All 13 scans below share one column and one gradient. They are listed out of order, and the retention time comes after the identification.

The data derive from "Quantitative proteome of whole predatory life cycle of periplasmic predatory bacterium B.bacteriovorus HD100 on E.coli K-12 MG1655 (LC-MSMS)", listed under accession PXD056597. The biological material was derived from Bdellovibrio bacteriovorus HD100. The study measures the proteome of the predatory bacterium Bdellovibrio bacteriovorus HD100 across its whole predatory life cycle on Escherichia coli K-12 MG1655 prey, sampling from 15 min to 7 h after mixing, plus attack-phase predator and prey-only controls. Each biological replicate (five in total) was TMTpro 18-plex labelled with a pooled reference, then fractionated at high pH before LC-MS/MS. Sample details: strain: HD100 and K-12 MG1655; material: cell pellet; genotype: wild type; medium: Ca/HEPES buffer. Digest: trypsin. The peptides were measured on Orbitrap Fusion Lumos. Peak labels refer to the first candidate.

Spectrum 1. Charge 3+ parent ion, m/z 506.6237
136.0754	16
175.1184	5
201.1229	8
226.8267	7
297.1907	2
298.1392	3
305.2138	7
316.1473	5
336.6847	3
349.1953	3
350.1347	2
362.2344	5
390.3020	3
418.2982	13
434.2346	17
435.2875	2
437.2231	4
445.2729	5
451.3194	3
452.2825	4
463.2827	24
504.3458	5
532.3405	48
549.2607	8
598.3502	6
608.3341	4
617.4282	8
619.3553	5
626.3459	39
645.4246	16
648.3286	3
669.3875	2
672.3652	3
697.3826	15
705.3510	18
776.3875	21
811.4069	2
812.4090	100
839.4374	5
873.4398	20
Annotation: [(175.1184, "y1+"), (434.2346, "y4+"), (549.2607, "y5+"), (648.3286, "y6+"), (705.3510, "y7+"), (776.3875, "y8+"), (873.4398, "y9+"), (437.2231, "y9++"), (418.2982, "b1+"), (532.3405, "b2+"), (645.4246, "b3+"), (390.3020, "a1+"), (504.3458, "a2+"), (617.4282, "a3+"), (298.1392, "internal-VDT-H2O"), (316.1473, "internal-VDT"), (305.2138, "whole tag")]
Peptide call: (tmtpro)-LNIPAGVDTGTR
Confidence: 99%
Retention time: 61.3 min

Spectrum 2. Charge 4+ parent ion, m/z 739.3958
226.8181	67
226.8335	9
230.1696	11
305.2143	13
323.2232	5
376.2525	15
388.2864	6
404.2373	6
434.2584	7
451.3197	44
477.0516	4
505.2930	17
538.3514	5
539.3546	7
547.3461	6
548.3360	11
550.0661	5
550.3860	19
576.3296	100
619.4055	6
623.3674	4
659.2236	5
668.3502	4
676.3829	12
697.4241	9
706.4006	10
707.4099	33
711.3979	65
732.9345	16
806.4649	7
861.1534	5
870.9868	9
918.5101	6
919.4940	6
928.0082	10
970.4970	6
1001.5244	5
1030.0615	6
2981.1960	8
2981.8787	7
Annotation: [(451.3197, "y1+"), (550.3860, "y2+"), (697.4241, "y3+"), (434.2584, "b1+"), (547.3461, "b2+"), (676.3829, "b3+"), (918.5101, "b5+"), (732.9345, "b7++"), (806.4649, "b8++"), (870.9868, "b9++"), (928.0082, "b10++"), (1001.5244, "b11++"), (919.4940, "b10-NH3++"), (305.2143, "whole tag")]
Peptide call: (tmtpro)-EIELENK(tmtpro)FENM(ox)GAQM(ox)VK(tmtpro)
Confidence: 90%
Retention time: 67.7 min

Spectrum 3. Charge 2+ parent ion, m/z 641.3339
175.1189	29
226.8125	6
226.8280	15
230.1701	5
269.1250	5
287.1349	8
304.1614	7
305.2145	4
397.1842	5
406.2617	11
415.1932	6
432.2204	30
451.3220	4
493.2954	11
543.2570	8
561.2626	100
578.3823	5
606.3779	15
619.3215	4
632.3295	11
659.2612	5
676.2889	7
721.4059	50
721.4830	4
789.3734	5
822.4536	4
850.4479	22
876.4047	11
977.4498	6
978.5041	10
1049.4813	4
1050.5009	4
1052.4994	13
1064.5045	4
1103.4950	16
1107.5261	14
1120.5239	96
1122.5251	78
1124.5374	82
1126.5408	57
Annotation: [(175.1189, "y1+"), (304.1614, "y2+"), (432.2204, "y3+"), (561.2626, "y4+"), (676.2889, "y5+"), (789.3734, "y6+"), (876.4047, "y7+"), (406.2617, "b1+"), (493.2954, "b2+"), (606.3779, "b3+"), (721.4059, "b4+"), (850.4479, "b5+"), (978.5041, "b6+"), (287.1349, "y2-NH3+"), (415.1932, "y3-NH3+"), (543.2570, "y4-H2O+"), (659.2612, "y5-NH3+"), (578.3823, "a3+"), (822.4536, "a5+"), (632.3295, "precursor-H2O++"), (305.2145, "whole tag")]
Peptide call: (tmtpro)-TSLDEQER
Confidence: 99%
Retention time: 32.7 min

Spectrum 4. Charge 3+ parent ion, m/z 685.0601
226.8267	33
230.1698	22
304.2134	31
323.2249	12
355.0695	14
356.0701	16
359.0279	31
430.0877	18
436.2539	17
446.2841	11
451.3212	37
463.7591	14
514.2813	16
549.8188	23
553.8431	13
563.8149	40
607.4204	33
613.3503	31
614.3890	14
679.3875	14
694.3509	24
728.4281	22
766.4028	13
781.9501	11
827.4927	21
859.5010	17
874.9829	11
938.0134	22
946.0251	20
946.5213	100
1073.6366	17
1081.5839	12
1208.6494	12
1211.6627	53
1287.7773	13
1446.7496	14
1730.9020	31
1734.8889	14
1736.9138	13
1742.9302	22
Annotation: [(607.4204, "y2+"), (304.2134, "y2++"), (859.5010, "y4+"), (1073.6366, "y6+"), (1287.7773, "y8+"), (781.9501, "y11++"), (766.4028, "b5+"), (1081.5839, "b8+"), (1446.7496, "b11+"), (679.3875, "precursor-NH3+++")]
Peptide call: (tmtpro)-GEGFATLTIHDK(tmtpro)R
Confidence: 99%
Retention time: 56.0 min

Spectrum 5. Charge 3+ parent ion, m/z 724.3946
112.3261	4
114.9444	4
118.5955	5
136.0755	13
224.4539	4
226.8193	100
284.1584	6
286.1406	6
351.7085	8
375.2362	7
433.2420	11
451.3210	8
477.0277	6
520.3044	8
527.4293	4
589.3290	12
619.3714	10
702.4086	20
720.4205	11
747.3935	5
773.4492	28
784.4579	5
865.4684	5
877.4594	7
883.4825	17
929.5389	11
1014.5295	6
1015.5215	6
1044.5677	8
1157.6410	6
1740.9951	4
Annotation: [(375.2362, "y3+"), (589.3290, "y5+"), (702.4086, "y6+"), (351.7085, "y6++"), (773.4492, "y7+"), (929.5389, "y9+"), (1044.5677, "y10+"), (1157.6410, "y11+"), (520.3044, "b2+"), (619.3714, "b3+"), (720.4205, "b4+"), (883.4825, "b5+"), (1014.5295, "b6+"), (865.4684, "b5-H2O+"), (286.1406, "internal-LDG"), (136.0755, "Imm-Y")]
Peptide call: (tmtpro)-NTVTYMLDGVAIVDSIR
Confidence: 99%
Retention time: 91.2 min

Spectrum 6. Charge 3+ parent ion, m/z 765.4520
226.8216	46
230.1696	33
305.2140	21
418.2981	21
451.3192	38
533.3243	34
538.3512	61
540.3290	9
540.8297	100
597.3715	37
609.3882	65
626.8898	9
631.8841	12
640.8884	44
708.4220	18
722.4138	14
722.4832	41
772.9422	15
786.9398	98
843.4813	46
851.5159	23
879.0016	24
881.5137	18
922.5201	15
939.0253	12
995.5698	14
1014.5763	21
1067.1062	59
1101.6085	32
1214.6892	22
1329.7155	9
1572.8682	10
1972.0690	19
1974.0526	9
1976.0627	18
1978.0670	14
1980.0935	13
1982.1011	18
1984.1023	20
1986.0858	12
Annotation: [(451.3192, "y1+"), (538.3512, "y2+"), (609.3882, "y3+"), (851.5159, "y5+"), (1014.5763, "y6+"), (1101.6085, "y7+"), (1214.6892, "y8+"), (1329.7155, "y9+"), (881.5137, "y10++"), (939.0253, "y11++"), (418.2981, "b1+"), (533.3243, "b2+"), (540.8297, "b4++"), (597.3715, "b5++"), (640.8884, "b6++"), (722.4138, "b7++"), (1572.8682, "b8+"), (786.9398, "b8++"), (843.4813, "b9++"), (879.0016, "b10++"), (922.5201, "b11++"), (631.8841, "b6-H2O++"), (305.2140, "whole tag")]
Peptide call: (tmtpro)-LDK(tmtpro)DISYELASK(tmtpro)
Confidence: 99%
Retention time: 72.8 min

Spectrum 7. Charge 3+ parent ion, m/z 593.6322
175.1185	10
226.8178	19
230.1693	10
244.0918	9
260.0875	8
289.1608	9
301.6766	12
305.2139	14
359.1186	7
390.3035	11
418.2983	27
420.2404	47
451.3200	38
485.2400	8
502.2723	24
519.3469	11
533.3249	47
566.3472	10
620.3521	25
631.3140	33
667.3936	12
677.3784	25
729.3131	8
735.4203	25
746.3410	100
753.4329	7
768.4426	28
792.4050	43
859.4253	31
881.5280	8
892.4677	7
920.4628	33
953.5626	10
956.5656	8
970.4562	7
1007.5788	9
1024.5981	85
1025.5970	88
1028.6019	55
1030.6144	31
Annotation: [(175.1185, "y1+"), (289.1608, "y2+"), (502.2723, "y4+"), (631.3140, "y5+"), (746.3410, "y6+"), (859.4253, "y7+"), (420.2404, "b1+"), (533.3249, "b2+"), (620.3521, "b3+"), (677.3784, "b4+"), (792.4050, "b5+"), (920.4628, "b6+"), (729.3131, "y6-NH3+"), (970.4562, "y8-NH3+"), (892.4677, "a6+"), (244.0918, "internal-DQ"), (260.0875, "internal-SGD"), (359.1186, "internal-DEN"), (305.2139, "whole tag")]
Peptide call: (tmtpro)-DISGDQIDENVNR
Confidence: 99%
Retention time: 46.3 min

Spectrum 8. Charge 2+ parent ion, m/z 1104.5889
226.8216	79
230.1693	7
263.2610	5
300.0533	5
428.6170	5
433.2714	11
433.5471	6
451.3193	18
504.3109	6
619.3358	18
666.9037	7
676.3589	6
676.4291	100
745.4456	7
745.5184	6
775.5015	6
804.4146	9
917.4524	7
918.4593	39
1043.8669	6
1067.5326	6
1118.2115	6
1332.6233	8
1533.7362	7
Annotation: [(451.3193, "y1+"), (676.4291, "y3+"), (775.5015, "y4+"), (433.2714, "b1+"), (504.3109, "b2+"), (619.3358, "b3+"), (676.3589, "b4+"), (804.4146, "b6+"), (918.4593, "b7+"), (1332.6233, "b10+")]
Peptide call: (tmtpro)-QADGAGNPWMTVPQK(tmtpro)
Confidence: 99%
Retention time: 68.1 min

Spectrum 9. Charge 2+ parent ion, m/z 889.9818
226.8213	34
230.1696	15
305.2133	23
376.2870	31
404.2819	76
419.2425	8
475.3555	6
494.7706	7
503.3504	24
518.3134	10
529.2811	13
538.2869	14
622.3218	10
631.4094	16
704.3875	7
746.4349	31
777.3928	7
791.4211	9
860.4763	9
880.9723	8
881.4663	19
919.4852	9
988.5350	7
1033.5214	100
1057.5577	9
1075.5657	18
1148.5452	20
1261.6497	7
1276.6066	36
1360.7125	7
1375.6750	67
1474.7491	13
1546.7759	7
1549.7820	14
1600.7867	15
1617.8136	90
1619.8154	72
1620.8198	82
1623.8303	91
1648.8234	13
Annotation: [(419.2425, "y3+"), (518.3134, "y4+"), (704.3875, "y5+"), (791.4211, "y6+"), (919.4852, "y7+"), (1033.5214, "y8+"), (1148.5452, "y9+"), (1276.6066, "y10+"), (1375.6750, "y11+"), (404.2819, "b1+"), (503.3504, "b2+"), (631.4094, "b3+"), (746.4349, "b4+"), (860.4763, "b5+"), (988.5350, "b6+"), (1075.5657, "b7+"), (1261.6497, "b8+"), (1360.7125, "b9+"), (1057.5577, "b7-H2O+"), (376.2870, "a1+"), (475.3555, "a2+"), (880.9723, "precursor-H2O++"), (881.4663, "precursor-NH3++"), (305.2133, "whole tag")]
Peptide call: (tmtpro)-VVQDNQSWVLMR
Confidence: 99%
Retention time: 73.0 min

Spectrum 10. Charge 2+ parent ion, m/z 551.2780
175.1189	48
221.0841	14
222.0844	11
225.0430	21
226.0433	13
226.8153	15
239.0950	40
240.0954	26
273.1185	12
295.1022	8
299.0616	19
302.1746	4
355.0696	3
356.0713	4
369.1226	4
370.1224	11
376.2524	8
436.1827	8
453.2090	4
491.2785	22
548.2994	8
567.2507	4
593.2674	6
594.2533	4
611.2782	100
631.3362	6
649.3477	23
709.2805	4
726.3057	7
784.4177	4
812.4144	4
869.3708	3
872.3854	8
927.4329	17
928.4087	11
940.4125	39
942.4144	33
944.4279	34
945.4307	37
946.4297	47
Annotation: [(175.1189, "y1+"), (453.2090, "y3+"), (611.2782, "y5+"), (726.3057, "y6+"), (376.2524, "b1+"), (491.2785, "b2+"), (548.2994, "b3+"), (649.3477, "b4+"), (812.4144, "b5+"), (927.4329, "b6+"), (273.1185, "y2-NH3+"), (436.1827, "y3-NH3+"), (593.2674, "y5-H2O+"), (594.2533, "y5-NH3+"), (709.2805, "y6-NH3+"), (631.3362, "b4-H2O+"), (784.4177, "a5+")]
Peptide call: (tmtpro)-ADGTYDR
Confidence: 99%
Retention time: 26.8 min

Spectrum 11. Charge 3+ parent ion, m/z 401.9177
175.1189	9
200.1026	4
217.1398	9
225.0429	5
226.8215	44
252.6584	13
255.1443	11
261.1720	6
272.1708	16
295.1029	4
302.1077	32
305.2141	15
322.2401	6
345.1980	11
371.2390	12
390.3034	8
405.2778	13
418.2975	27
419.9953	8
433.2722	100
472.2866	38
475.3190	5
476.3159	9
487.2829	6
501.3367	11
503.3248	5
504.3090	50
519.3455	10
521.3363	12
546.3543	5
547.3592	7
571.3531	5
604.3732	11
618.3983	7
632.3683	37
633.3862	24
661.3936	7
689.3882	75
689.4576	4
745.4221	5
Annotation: [(175.1189, "y1+"), (272.1708, "y2+"), (371.2390, "y3+"), (472.2866, "y4+"), (571.3531, "y5+"), (418.2975, "b1+"), (519.3455, "b2+"), (633.3862, "b3+"), (255.1443, "y2-NH3+"), (501.3367, "b2-H2O+"), (390.3034, "a1+"), (305.2141, "whole tag")]
Peptide call: (tmtpro)-ITNVTVPR
Confidence: 99%
Retention time: 55.1 min

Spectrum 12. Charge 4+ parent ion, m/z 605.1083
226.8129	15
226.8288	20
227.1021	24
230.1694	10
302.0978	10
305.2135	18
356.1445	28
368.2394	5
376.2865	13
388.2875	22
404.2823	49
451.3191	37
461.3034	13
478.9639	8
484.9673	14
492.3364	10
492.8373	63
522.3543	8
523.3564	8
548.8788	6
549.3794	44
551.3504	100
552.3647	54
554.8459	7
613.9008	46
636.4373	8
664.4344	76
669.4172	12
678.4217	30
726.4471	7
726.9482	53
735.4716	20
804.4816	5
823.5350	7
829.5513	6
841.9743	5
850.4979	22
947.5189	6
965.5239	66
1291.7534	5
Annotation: [(451.3191, "y1+"), (552.3647, "y2+"), (492.8373, "y3++"), (549.3794, "y4++"), (613.9008, "y5++"), (678.4217, "y6++"), (726.9482, "y7++"), (484.9673, "y7+++"), (841.9743, "y9++"), (404.2823, "b1+"), (551.3504, "b2+"), (664.4344, "b3+"), (735.4716, "b4+"), (850.4979, "b5+"), (965.5239, "b6+"), (669.4172, "y6-H2O++"), (947.5189, "b6-H2O+"), (376.2865, "a1+"), (523.3564, "a2+"), (636.4373, "a3+"), (227.1021, "internal-PE"), (302.0978, "internal-ADD"), (356.1445, "internal-PEE"), (804.4816, "internal-EEIK(tmtpro)"), (305.2135, "whole tag")]
Peptide call: (tmtpro)-VFLADDPEEIK(tmtpro)TK(tmtpro)
Confidence: 99%
Retention time: 73.0 min

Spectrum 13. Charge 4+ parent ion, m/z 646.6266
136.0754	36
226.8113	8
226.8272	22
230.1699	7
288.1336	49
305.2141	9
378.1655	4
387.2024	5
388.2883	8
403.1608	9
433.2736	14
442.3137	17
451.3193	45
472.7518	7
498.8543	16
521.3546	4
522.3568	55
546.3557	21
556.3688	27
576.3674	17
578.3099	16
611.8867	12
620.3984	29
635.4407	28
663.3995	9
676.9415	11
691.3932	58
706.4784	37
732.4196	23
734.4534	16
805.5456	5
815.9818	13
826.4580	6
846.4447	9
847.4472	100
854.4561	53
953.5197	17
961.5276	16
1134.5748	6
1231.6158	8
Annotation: [(451.3193, "y1+"), (442.3137, "y2++"), (498.8543, "y3++"), (556.3688, "y4++"), (620.3984, "y5++"), (676.9415, "y6++"), (734.4534, "y7++"), (815.9818, "y8++"), (578.3099, "b3+"), (691.3932, "b4+"), (854.4561, "b5+"), (953.5197, "b6+"), (1231.6158, "b8+"), (611.8867, "y5-NH3++"), (663.3995, "a4+"), (826.4580, "a5+"), (378.1655, "internal-VYD"), (136.0754, "Imm-Y"), (305.2141, "whole tag")]
Peptide call: (tmtpro)-ESGLYVYDIQDLK(tmtpro)K(tmtpro)
Confidence: 99%
Retention time: 77.2 min